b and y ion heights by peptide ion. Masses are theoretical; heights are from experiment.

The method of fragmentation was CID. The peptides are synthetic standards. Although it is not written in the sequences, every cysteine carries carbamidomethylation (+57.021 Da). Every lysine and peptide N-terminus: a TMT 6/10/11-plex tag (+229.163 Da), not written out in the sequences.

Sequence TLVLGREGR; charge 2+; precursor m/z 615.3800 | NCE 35
175.119 11 y1
232.140 63 y2
287.656 8 y5++
331.218 29 b1
344.198 5 y6++
361.183 13 y3
393.733 3 y7++
435.292 18 b6++
444.302 42 b2
450.275 11 y8++
499.813 45 b7++
517.284 16 y4
528.324 82 b8++
543.370 68 b3
574.306 53 y5
656.454 42 b4
687.390 32 y6
713.476 18 b5
786.458 21 y7
869.577 16 b6
899.542 13 y8
998.620 100 b7
1055.641 37 b8

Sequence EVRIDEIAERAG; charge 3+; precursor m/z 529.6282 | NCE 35
303.178 7 y3
307.695 9 b3++
308.674 1 y6++
359.213 13 b1
364.237 1 b4++
373.196 5 y7++
421.750 100 b5++
432.220 3 y4
458.281 5 b2
486.272 22 b6++
487.251 6 y9++
503.257 13 y5
542.814 6 b7++
565.302 2 y10++
578.332 10 b8++
614.836 36 y11++
616.341 18 y6
642.854 22 b9++
720.904 6 b10++
727.466 5 b4
745.384 29 y7
842.493 1 b5
860.411 2 y8
973.495 1 y9

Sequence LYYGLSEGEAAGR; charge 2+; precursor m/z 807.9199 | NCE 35
303.178 3 y3
343.254 50 b1
374.215 36 y4
473.733 2 y10++
503.257 3 y5
506.318 61 b2
560.279 64 y6
669.381 44 b3
689.321 10 y7
726.402 42 b4
776.353 48 y8
839.486 48 b5
889.437 16 y9
926.518 26 b6
946.459 79 y10
1055.561 44 b7
1109.522 83 y11
1112.583 12 b8
1241.625 43 b9
1272.585 100 y12
1312.662 14 b10
1383.699 10 b11
1440.721 12 b12

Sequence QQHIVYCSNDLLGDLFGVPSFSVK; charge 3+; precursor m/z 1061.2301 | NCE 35
376.276 3 y1
447.268 1 y6++
475.344 1 y2
562.376 2 y3
623.346 1 b3
709.445 1 y4
736.430 4 b4
737.851 6 b10++
794.393 7 b11++
796.477 1 y5
835.499 5 b5
850.935 10 b12++
879.446 3 b13++
893.529 77 y6
936.959 23 b14++
992.598 4 y7
993.501 24 b15++
998.562 4 b6
1049.619 11 y8
1067.035 3 b16++
1095.546 20 b17++
1145.080 100 b18++
1158.593 1 b7
1193.607 1 b19++
1196.688 7 y9
1223.630 1 y20++
1309.772 3 y10
1310.657 3 b21++
1354.173 1 b22++
1359.668 1 b9
1403.707 2 b23++
1424.799 1 y11
1474.695 2 b10
1481.820 4 y12

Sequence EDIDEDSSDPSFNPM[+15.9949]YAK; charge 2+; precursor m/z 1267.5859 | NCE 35
447.313 1 y2
474.240 2 b2
702.351 6 b4
831.393 2 b5
854.464 3 y5
946.420 12 b6
968.507 2 y6
1120.484 1 b8
1235.511 100 b9
1299.661 17 y9
1566.665 1 b12
1588.751 4 y12
1680.707 4 b13
1832.821 1 y14

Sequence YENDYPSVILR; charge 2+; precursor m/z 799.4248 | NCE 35
393.234 6 b1
401.287 1 y3
522.276 11 b2
587.388 2 y5
636.319 4 b3
684.440 11 y6
751.346 100 b4
847.504 99 y7
914.409 18 b5
962.531 3 y8
1011.462 2 b6
1076.573 10 y9
1098.494 3 b7
1197.562 8 b8
1205.616 8 y10
1310.647 6 b9
1423.731 9 b10

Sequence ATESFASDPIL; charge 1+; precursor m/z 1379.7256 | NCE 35
531.298 3 b3
618.330 3 b4
765.398 8 b5
836.435 13 b6
923.467 7 b7
1038.494 100 b8
1135.547 3 b9
1248.631 14 b10

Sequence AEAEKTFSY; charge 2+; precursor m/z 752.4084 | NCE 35
269.113 1 y2
301.207 15 b1
430.250 39 b2
494.297 35 b5++
501.287 15 b3
544.821 67 b6++
602.308 6 y8++
618.355 99 b7++
630.330 40 b4
661.871 100 b8++
874.487 45 y5
987.588 5 b5
1003.530 21 y6
1074.567 55 y7
1088.635 3 b6
1203.609 30 y8

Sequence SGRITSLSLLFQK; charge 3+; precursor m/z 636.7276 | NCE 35
265.666 4 b3++
317.202 4 b1
326.205 5 y3++
372.732 1 b5++
374.224 1 b2
376.276 53 y1
382.747 1 y4++
416.248 6 b6++
472.790 7 b7++
504.334 66 y2
516.306 52 b8++
530.325 1 b3
572.848 73 b9++
582.863 1 y8++
629.390 28 b10++
651.403 100 y3
689.929 2 y10++
702.924 58 b11++
744.457 2 b5
764.487 42 y4
766.954 23 b12++
767.980 27 y11++
796.490 9 y12++
831.489 4 b6
877.571 65 y5
944.573 5 b7
964.603 8 y6
1031.605 11 b8
1077.687 2 y7
1144.689 15 b9
1164.719 1 y8
1257.773 11 b10
1378.851 2 y10
1404.841 3 b11
1532.900 1 b12

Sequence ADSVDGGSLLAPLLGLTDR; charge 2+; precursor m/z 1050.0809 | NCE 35
301.207 2 b1
416.234 29 b2
503.266 11 b3
504.278 3 y4
561.299 7 y5
602.335 10 b4
674.383 5 y6
717.362 100 b5
774.383 5 b6
787.467 1 y7
831.405 7 b7
884.520 47 y8
899.981 6 y18++
918.437 12 b8
955.557 28 y9
1031.521 17 b9
1068.641 15 y10
1144.605 29 b10
1181.725 9 y11
1215.642 43 b11
1268.757 7 y12
1325.779 5 y13
1382.800 100 y14
1425.779 4 b13
1497.827 15 y15
1538.863 6 b14
1595.884 1 b15
1596.896 4 y16
1683.928 22 y17
1708.968 1 b16
1798.954 4 y18
1925.043 9 b18

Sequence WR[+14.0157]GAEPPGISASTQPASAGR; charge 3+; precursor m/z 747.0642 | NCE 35
279.653 3 y6++
293.687 2 b2++
303.178 3 y3
322.198 3 b3++
343.683 9 y7++
357.716 6 b4++
390.210 5 y4
416.250 2 b1
422.237 100 b5++
461.247 4 y5
470.764 25 b6++
473.241 2 y10++
519.290 10 b7++
547.801 46 b8++
558.299 93 y6
586.366 2 b2
604.343 51 b9++
643.388 2 b3
647.859 41 b10++
650.336 6 y14++
683.377 33 b11++
686.358 19 y7
698.863 18 y15++
714.425 7 b4
726.893 35 b12++
763.384 3 y16++
777.417 14 b13++
787.406 29 y8
798.902 1 y17++
827.413 10 y18++
841.447 50 b14++
843.467 48 b5
874.438 33 y9
912.472 1 y19++
940.520 3 b6
945.475 16 y10
1004.526 2 b18++
1032.507 31 y11
1037.573 1 b7
1094.594 6 b8
1145.591 1 y12
1202.612 4 y13
1207.678 6 b9
1299.665 2 y14
1365.748 1 b11
1396.718 11 y15

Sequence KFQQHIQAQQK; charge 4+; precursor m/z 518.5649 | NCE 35
367.752 14 b2++
376.276 43 y1
414.257 14 b6+++
416.248 7 y5++
456.943 100 b7+++
504.334 50 y2
523.308 7 b9+++
541.319 7 y7++
564.340 71 b5++
565.995 14 b10+++
620.882 36 b6++
632.393 29 y3
684.911 21 b7++
703.430 29 y4
720.430 14 b8++

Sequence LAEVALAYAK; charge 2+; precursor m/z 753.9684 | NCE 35
343.254 33 b1
376.276 39 y1
414.291 27 b2
447.313 56 y2
543.334 90 b3
610.376 96 y3
642.402 78 b4
681.413 100 y4
713.440 89 b5
794.497 62 y5
826.524 84 b6
865.534 83 y6
897.561 88 b7
964.603 57 y7
1060.624 32 b8
1093.646 33 y8
1131.661 23 b9
1164.683 53 y9